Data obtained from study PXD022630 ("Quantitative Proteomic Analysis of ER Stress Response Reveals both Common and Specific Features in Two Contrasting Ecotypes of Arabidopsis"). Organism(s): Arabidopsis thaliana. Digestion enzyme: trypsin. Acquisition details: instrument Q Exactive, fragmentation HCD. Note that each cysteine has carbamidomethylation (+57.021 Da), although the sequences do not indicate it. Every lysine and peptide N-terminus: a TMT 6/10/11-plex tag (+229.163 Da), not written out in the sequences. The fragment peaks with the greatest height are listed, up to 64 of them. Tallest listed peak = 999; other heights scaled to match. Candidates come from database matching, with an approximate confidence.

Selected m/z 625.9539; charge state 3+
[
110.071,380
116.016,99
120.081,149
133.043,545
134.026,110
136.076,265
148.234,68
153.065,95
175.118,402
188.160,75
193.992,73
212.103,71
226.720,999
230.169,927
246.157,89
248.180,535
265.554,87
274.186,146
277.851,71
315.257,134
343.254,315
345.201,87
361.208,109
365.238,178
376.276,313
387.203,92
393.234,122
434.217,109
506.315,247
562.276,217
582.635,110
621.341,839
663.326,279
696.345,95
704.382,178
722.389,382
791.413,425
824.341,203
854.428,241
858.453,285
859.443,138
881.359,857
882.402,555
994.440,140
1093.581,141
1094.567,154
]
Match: IYDTCIGCTQ(deam)CVR (prob. 55%)
Interpreted peaks: 133.043 -> imm C(cam), 136.076 -> imm Y, 175.118 -> y1+, 230.169 -> whole tag, 274.186 -> y2+, 315.257 -> a1+, 343.254 -> b1+, 434.217 -> y3+, 506.315 -> b2+, 621.341 -> b3+, 704.382 -> b4-H2O+, 722.389 -> b4+, 824.341 -> y6+, 881.359 -> y7+, 994.440 -> y8+